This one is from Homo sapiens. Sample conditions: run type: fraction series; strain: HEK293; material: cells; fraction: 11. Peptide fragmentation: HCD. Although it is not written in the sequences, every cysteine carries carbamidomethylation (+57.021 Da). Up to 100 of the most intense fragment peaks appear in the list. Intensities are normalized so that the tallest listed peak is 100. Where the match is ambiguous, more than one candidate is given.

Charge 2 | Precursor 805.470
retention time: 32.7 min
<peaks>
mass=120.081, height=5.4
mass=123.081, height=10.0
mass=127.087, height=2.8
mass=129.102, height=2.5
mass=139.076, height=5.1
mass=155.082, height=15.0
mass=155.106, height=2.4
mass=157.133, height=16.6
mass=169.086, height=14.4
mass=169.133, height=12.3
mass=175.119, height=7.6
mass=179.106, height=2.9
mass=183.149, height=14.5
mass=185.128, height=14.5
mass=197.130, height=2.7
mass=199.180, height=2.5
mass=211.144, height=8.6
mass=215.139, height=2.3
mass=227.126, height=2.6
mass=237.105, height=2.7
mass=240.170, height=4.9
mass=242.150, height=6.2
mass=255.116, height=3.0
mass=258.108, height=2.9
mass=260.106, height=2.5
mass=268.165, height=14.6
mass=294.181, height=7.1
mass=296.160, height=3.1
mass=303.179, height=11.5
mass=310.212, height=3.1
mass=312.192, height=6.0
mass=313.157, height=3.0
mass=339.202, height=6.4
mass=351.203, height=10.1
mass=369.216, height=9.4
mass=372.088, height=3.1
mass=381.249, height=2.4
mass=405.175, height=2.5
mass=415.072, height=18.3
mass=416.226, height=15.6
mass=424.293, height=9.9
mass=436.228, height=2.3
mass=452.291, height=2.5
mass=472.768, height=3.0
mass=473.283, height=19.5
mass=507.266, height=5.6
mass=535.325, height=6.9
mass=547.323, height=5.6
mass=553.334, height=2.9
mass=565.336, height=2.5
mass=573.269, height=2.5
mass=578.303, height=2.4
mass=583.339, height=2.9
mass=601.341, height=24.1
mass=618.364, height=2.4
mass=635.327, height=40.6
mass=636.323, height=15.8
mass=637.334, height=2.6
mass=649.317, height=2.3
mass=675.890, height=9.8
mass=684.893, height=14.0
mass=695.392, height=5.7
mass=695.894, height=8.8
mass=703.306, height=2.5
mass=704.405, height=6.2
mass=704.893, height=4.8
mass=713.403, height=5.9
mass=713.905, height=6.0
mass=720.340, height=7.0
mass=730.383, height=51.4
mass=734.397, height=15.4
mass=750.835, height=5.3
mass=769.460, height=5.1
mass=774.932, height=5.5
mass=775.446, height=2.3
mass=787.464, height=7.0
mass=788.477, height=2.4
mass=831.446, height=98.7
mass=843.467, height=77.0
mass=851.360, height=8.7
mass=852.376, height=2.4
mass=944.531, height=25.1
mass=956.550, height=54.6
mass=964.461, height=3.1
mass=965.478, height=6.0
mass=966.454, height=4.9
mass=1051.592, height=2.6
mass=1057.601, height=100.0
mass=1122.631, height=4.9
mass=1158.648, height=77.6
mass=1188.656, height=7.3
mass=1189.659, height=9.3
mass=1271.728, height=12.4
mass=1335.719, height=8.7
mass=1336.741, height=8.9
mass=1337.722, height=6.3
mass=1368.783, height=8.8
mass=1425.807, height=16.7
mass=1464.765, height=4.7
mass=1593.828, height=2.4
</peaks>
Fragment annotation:
127.09,internal GP-CO
155.08,internal GP
157.13,a(2)
175.12,y(1)
183.15,internal PL-CO
185.13,b(2)
197.13,internal LT-H2O
211.14,internal PL
215.14,internal LT
242.15,b(3)
258.11,internal EQ
268.17,internal LGP
294.18,internal PLT-H2O
303.18,y(3)
312.19,internal PLT
339.20,b(4)
369.22,internal GPLT
381.25,internal LGPL
424.29,a(5)
452.29,b(5)
473.28,y(5)
535.33,b(6)-H2O
553.33,b(6)
601.34,y(6)
675.89,y(13)-H2O^2
684.89,y(13)^2
704.41,y(14)-H2O^2
704.89,y(14)-NH3^2
713.40,y(14)^2
713.91,y(14)^2+i
730.38,y(7)
843.47,y(8)
956.55,y(9)
1057.60,y(10)
1158.65,y(11)
1271.73,y(12)
1368.78,y(13)
1425.81,y(14)
Ranking:
* ALGPLTTLLEQGLGAR, secure
Modifications: none | Chemical formula: C71H124N20O22 | Monoisotopic mass: 1608.9199 Da | Intensity explained: 57% | Backbone bonds with an ion: 12 of 15 | Protein match: Nucleolar protein 6 (NOL6, Q9H6R4) | Residues: 506-521 | Observed mass: 1608.925 Da | Stretches of unproven order: A1-L2, G12-L13, G14-A15